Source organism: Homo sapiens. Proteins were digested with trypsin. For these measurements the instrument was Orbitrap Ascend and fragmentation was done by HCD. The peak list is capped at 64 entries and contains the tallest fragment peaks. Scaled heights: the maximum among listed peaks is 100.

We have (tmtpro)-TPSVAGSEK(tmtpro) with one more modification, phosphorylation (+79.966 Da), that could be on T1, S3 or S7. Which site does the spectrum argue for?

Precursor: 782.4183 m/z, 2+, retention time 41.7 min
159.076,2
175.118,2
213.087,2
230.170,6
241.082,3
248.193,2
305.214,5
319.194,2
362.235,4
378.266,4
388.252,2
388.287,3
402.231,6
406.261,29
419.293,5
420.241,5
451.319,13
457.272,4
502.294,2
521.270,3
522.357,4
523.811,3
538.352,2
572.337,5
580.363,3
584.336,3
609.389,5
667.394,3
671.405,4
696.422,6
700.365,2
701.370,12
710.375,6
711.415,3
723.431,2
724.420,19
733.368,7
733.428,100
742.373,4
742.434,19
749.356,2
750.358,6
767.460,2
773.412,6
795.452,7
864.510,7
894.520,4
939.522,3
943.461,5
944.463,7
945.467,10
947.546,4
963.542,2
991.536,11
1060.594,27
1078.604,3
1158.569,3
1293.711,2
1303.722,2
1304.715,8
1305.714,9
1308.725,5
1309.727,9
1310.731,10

The modification is placed on S3, which gives (tmtpro)-TPS(ph)VAGSEK(tmtpro). The modification must be on S3, not on T1, to fit b1 at 406.261 and y8 at 1158.569. Evidence: y4 at 724.420, y5 at 795.452 and y6 at 894.520. Fits S3. Does not fit S7.

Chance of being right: 99%
Peak annotations: 733.428: precursor-H3PO4^2, 406.261: b1, 1060.594: y8-H3PO4, 724.420: y4, 742.434: b5-H3PO4, 451.319: y1, 795.452: y5, 773.412: precursor-H2O^2, 305.214: cleaved tag, 572.337: b3-H3PO4, 378.266: a1, 894.520: y6, 671.405: b4-H3PO4, 580.363: y2, 1158.569: y8, 667.394: y3, 963.542: y7-H3PO4